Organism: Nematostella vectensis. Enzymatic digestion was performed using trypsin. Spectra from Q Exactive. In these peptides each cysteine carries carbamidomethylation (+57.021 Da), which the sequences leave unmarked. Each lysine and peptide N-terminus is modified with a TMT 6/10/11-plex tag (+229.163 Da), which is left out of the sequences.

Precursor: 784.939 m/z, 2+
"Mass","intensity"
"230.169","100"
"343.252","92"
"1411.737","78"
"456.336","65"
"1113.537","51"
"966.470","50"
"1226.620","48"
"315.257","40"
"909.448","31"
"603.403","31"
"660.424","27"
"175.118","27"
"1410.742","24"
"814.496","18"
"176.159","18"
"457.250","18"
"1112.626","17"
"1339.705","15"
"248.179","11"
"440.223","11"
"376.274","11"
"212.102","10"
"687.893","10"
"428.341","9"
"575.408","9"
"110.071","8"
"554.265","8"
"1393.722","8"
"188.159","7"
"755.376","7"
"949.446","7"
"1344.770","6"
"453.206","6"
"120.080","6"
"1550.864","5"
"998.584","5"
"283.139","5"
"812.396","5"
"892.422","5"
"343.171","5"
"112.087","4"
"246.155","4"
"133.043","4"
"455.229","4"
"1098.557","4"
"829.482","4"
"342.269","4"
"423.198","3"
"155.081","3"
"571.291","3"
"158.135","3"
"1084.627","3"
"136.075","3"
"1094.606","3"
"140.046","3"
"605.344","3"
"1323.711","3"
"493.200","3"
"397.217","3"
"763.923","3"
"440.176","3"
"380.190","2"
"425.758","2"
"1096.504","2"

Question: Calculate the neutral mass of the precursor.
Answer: 1567.863 Da, i.e. (m/z − 1.00728) × 2.

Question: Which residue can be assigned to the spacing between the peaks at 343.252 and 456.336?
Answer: The peaks are 113.084 apart, matching leucine or isoleucine (L/I) with residue mass 113.084.

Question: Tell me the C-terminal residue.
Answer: It is arginine (R).

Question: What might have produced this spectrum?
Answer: LLFGPGPSNPNAR 99%

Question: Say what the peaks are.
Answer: 175.118 is y1+ | 246.155 is y2+ | 457.250 is y4+ | 571.291 is y5+ | 755.376 is y7+ | 812.396 is y8+ | 909.448 is y9+ | 455.229 is y9++ | 966.470 is y10+ | 1113.537 is y11+ | 1226.620 is y12+ | 343.252 is b1+ | 456.336 is b2+ | 603.403 is b3+ | 660.424 is b4+ | 814.496 is b6+ | 998.584 is b8+ | 1112.626 is b9+ | 1323.711 is b11+ | 343.171 is y3-NH3+ | 440.223 is y4-NH3+ | 554.265 is y5-NH3+ | 892.422 is y9-NH3+ | 949.446 is y10-NH3+ | 1096.504 is y11-NH3+ | 1094.606 is b9-H2O+ | 315.257 is a1+ | 428.341 is a2+ | 575.408 is a3+ | 1084.627 is a9+ | 155.081 is int GP | 212.102 is int NP | 283.139 is int PNA | 453.206 is int PGPSN | 112.087 is Imm-R-NH3 | 120.080 is Imm-F | 230.169 is intact tag